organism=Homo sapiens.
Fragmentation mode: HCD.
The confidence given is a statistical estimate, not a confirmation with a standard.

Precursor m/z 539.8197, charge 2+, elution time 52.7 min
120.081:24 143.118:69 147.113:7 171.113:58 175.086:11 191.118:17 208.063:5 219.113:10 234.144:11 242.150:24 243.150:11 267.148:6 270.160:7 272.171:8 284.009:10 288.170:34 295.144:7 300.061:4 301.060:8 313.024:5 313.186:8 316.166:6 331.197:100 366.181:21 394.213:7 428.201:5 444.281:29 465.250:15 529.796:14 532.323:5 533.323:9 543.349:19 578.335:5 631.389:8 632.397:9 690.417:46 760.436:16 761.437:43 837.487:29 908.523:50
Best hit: AVAFFVLPSK
Probability: 99%
Theoretical neutral mass: 1077.6223 Da | Mass error: +2.4 ppm | Matched intensity: 71% | Backbone bonds with an ion: 8 of 9 | Protein: Serpin A9 (SERPINA9, Q86WD7) | Position in protein: 267-276 | Measured neutral mass: 1077.625 Da | Residues the ladder does not order: A1-V2
Fragment ions:
mz,ion
120.081,imm(F)
143.118,a2
147.113,y1
171.113,b2
191.118,internal AF-28
219.113,internal AF
234.144,y2
242.150,b3
267.148,internal FF-28
295.144,internal FF
313.186,y3-18
331.197,y3
366.181,internal AFF
394.213,internal FFV
444.281,y4
465.250,internal VAFF
543.349,y5
690.417,y6
837.487,y7
908.523,y8